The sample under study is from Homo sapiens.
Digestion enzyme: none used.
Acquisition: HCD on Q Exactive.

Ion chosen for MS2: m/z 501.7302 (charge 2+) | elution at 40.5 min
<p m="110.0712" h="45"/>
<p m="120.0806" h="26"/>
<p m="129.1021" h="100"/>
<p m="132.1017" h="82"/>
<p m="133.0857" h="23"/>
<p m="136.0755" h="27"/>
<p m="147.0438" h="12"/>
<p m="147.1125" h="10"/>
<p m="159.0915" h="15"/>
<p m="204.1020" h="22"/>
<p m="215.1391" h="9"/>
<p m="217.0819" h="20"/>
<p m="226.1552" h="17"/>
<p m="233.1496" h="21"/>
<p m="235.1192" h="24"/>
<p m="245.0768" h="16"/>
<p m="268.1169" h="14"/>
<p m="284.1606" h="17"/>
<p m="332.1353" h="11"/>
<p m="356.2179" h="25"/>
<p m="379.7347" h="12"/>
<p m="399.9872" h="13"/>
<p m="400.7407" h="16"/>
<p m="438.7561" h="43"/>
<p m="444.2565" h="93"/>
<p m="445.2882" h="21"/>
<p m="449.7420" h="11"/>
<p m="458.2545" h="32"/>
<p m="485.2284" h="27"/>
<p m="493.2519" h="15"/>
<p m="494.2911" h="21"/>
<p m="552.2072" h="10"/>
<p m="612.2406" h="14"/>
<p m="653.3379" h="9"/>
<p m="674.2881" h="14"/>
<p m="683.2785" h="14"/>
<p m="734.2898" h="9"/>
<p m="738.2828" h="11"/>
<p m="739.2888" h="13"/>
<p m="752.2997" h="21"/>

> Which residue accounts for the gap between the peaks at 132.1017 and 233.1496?
Peak-to-peak difference 101.0479; matches threonine (T), residue mass 101.0477.

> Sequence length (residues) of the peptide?
A total of 9 residues.

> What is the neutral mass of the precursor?
Neutral mass: 1001.446 Da; formula: (m/z − 1.00728) × 2.

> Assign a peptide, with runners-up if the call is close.
HPDFDASTL (very high, 99%)

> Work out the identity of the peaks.
| m/z | ion |
|---|---|
| 132.1017 | y1 |
| 233.1496 | y2 |
| 235.1192 | b2 |
| 612.2406 | b5 |
| 683.2785 | b6 |
| 215.1391 | y2-H2O |
| 332.1353 | b3-H2O |
| 752.2997 | b7-H2O |
| 110.0712 | immonium H |
| 120.0806 | immonium F |

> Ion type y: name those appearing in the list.
y1 and y2.